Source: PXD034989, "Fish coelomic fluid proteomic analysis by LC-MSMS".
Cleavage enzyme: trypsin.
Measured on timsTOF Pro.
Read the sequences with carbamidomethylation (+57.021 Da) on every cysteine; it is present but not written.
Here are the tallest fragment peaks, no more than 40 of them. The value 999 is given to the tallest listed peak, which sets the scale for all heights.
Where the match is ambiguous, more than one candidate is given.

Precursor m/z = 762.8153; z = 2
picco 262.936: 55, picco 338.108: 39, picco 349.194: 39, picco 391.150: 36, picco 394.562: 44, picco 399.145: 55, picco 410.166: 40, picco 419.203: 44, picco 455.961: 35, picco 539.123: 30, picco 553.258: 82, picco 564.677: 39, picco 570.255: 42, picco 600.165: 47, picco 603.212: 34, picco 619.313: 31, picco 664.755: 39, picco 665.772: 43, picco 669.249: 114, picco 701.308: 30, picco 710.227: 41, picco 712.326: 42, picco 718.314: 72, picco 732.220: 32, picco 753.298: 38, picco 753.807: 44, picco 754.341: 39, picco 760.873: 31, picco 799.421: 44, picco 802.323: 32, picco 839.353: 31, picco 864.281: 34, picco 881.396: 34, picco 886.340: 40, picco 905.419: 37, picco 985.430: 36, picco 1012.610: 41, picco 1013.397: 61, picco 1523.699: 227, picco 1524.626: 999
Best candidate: HCTISSDTVCGCK (0.90)
Modified residues: only the fixed ones
Molecular formula: C58H97N19O23S3
Theoretical neutral mass: 1523.6167 Da
Mass error: -0.4 ppm
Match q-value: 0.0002
Neutral mass: 1523.616 Da
Order not fixed by the main ion series: H1-T3, D7-K13
Labelled peaks: 839.353 y7 | 1013.397 y9 | 399.145 b3 | 753.807 precursor-H2O 2+ | 1524.626 precursor